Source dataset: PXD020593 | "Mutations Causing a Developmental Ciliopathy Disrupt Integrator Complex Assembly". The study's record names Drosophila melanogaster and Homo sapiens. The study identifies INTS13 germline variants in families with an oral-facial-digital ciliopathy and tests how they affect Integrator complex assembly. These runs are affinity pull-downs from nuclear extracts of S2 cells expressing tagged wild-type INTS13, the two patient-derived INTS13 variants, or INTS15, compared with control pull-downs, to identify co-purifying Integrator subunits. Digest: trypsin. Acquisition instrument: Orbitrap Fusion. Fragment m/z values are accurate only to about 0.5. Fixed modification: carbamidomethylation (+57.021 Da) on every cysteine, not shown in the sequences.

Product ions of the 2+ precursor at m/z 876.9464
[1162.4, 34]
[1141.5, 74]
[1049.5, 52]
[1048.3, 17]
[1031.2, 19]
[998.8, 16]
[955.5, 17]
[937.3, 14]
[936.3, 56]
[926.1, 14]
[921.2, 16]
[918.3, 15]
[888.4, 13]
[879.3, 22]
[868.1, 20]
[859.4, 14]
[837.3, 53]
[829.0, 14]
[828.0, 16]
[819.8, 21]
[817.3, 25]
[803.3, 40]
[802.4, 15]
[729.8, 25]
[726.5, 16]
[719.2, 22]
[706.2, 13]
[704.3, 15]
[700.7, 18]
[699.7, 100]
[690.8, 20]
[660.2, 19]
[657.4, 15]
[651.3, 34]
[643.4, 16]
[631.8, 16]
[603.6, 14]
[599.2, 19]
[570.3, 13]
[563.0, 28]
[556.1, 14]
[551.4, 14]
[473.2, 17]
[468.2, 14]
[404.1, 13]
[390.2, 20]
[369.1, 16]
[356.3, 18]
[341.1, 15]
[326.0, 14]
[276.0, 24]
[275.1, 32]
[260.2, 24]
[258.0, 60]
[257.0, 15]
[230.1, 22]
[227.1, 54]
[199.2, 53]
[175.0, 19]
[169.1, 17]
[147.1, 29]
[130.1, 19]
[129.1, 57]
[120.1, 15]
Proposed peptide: KFESVLLGCTLDDQK
Conf.: 99%
Theoretical neutral mass: 1751.8764 Da | Mass error: +1.1 ppm | Matched intensity: 31% | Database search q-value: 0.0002 | Neutral mass: 1751.878 Da | Residues whose order the peaks leave open: K1-V5, T10-D12
Fragment matches:
147.1 y1
275.1 y2
390.2 y3
719.2 y6
879.3 y7
936.3 y8
1049.5 y9
1162.4 y10
704.3 b6
817.3 b7
129.1 y1-18
257.0 y2-18
918.3 y8-18
258.0 b2-18
868.1 precursor-18(2+)
120.1 F immonium
937.3 y8 M+1